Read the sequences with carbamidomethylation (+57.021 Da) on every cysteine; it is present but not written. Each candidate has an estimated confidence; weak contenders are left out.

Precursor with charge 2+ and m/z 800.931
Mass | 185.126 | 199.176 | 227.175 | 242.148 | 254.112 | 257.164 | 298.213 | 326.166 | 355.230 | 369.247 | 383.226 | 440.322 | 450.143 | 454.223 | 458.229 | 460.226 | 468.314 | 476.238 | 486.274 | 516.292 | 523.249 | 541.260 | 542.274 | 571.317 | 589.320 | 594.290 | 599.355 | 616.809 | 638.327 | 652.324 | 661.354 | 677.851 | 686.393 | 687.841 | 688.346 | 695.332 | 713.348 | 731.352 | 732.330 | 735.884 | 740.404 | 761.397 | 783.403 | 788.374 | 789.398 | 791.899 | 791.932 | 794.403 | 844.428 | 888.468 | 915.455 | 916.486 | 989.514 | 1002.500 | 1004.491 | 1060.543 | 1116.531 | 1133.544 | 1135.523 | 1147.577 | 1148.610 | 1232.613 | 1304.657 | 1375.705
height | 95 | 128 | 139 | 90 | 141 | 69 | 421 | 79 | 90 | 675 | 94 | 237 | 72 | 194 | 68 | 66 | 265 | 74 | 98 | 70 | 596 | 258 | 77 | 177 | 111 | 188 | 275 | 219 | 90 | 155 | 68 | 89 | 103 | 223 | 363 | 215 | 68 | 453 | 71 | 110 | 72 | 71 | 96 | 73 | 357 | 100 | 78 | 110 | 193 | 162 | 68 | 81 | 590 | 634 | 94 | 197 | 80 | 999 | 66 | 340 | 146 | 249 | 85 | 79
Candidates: {"LLAAVMSALCHTSVK": "99%"}
Modifications: only the fixed ones
Chemical formula: C69H121N19O20S2
Calculated mass: 1599.8477 Da
Share of listed intensity explained: 53%
Backbone bonds with an ion: 9 of 14
Protein: E3 ubiquitin-protein ligase MYCBP2 (MYCBP2, O75592)
Residues: 1587-1601
Organism: Homo sapiens
Measured neutral mass: 1599.847 Da
Stretches of unproven order: H11-K15
Labelled peaks: 571.317: y5, 731.352: y6, 844.428: y7, 915.455: y8, 1002.500: y9, 1133.544: y10, 1232.613: y11, 616.809: y11++, 652.324: y12++, 687.841: y13++, 227.175: b2, 298.213: b3, 369.247: b4, 468.314: b5, 599.355: b6, 686.393: b7, 713.348: y6-H2O, 1116.531: y10-NH3, 735.884: y14-NH3++, 440.322: a5, 791.932: parent-H2O++, 185.126: internal LA, 242.148: internal AAV, 355.230: internal LAAV, 688.346: y13++ iso1

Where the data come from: The sample analysed here came from Homo sapiens. Protease for the digest: trypsin. The spectra were recorded on autoflex.